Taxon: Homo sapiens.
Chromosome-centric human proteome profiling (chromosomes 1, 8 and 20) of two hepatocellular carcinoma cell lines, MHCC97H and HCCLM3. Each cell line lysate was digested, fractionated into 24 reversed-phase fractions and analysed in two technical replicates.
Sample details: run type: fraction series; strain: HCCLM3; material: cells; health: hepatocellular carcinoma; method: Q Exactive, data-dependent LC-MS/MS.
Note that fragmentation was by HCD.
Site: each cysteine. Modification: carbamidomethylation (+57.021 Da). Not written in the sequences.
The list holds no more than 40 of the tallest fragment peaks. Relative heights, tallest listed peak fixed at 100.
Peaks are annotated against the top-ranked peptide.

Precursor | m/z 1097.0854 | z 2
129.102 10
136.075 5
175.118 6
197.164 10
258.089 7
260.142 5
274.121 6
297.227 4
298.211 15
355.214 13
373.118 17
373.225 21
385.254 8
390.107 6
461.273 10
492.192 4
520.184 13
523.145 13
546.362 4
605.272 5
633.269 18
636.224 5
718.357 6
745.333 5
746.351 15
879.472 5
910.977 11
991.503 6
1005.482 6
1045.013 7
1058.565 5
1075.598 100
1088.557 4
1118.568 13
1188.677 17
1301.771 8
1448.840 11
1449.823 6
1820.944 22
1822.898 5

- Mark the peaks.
  175.118 [y_1+ +R], 385.254 [y_3+ +PI], 879.472 [y_7+], 1075.598 [y_9+ +PV], 1188.677 [y_10+ +I], 1301.771 [y_11+ +L], 1448.840 [y_12+ +F], 1820.944 [y_15+ +PCD], 910.977 [y_15++], 260.142 [b_2+ +KM], 373.225 [b_3+ +I], 745.333 [b_6+ +PCD], 1005.482 [b_8+ +FL], 1118.568 [b_9+ +I], 1058.565 [y_9-NH3+], 355.214 [b_3-H2O+], 258.089 [internal PC], 373.118 [internal PCD], 520.184 [internal PCDF], 633.269 [internal PCDFL], 746.351 [internal PCDFLI]

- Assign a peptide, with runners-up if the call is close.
  KMIPCDFLIPVQTQHPIR
Reliability: 99%
Not ruled out: none found

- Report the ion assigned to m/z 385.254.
  m/z 385.254: y_3+, the last 3 residues (PIR), charge 1+.

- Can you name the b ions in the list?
  b2, b3, b6, b8 and b9.

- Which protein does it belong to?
  Glucose-6-phosphate isomerase (GPI, P06744), residues 400 to 417.

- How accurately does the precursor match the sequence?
  Since the calculated m/z is 1097.0872, the error works out to -1.6 ppm.